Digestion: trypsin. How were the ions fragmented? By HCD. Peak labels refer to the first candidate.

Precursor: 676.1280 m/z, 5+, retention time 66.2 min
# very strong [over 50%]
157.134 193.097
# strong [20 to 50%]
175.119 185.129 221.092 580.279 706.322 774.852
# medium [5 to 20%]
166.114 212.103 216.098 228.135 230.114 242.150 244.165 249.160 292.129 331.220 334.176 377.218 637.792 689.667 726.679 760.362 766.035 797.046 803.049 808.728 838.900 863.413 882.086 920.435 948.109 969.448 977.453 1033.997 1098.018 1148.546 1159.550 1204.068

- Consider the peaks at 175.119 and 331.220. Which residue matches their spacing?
  A difference of 156.101 is observed; it matches arginine (R), residue mass 156.101.

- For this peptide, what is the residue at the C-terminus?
  Arginine, i.e. R.

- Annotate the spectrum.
  y1 (175.119); y2 (331.220); y2++ (166.114); y10 (1159.550); y10++ (580.279); y11++ (637.792); y12++ (706.322); y13++ (774.852); y14++ (838.900); y15++ (920.435); y16++ (977.453); y17++ (1033.997); y17+++ (689.667); y18++ (1098.018); y19++ (1148.546); y19+++ (766.035); y20+++ (808.728); y22+++ (882.086); b2 (185.129); b3 (242.150); y20-NH3++ (1204.068); a2 (157.134); internal GY-CO (193.097); internal QT-H2O (212.103); internal NT (216.098); internal GY (221.092); internal LN (228.135); internal QT (230.114); internal YQ (292.129); internal IGY (334.176)

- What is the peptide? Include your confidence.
  AIGYLNTGYQTQLNYKHHDGSYSTFGERR
Confidence: 99%

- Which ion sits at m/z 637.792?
  m/z 637.792 represents y11++, namely the last 11 residues (DGSYSTFGERR), charge 2+.

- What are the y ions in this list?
  y1, y2, y10, y11, y12, y13, y14, y15, y16, y17, y18, y19, y20 and y22.

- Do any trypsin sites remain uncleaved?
  2 (after K16 and R28).